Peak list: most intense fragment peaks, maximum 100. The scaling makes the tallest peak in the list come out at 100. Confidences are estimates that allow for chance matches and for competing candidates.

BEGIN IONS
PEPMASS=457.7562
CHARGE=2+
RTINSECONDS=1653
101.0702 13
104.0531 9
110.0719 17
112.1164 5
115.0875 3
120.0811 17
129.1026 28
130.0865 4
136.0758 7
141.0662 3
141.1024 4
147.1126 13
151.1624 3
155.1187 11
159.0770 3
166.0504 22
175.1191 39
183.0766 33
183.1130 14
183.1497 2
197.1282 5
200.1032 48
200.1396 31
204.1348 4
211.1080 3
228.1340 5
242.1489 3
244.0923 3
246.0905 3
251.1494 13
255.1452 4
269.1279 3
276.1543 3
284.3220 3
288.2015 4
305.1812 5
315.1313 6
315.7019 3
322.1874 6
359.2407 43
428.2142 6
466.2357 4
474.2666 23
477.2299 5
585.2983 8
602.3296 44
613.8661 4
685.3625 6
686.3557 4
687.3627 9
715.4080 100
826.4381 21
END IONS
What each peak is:
175.1191: y1+
288.2015: y2+
359.2407: y3+
474.2666: y4+
602.3296: y5+
715.4080: y6+
200.1032: b2+
585.2983: y5-NH3+
826.4381: y7-NH3+
183.0766: b2-NH3+
242.1489: internal-QL
244.0923: internal-QD
315.1313: internal-QDA
428.2142: internal-LQDA
101.0702: imm Q
Putative peptide: AQLQDAIR
P(correct): 99%
Other candidates: none
Modified residues: none; Chemical formula: C38H67N13O13; Calculated mass: 913.4981 Da; Mass error: -0.3 ppm; Matched intensity: 58%; Bonds covered: 6 of 7; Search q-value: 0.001; Observed mass: 913.498 Da

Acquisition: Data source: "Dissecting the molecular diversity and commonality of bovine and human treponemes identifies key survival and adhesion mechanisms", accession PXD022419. Conditions of this sample: organism: Treponema pedis; material: cell pellet. The digestion used trypsin. For these measurements the instrument was Q Exactive.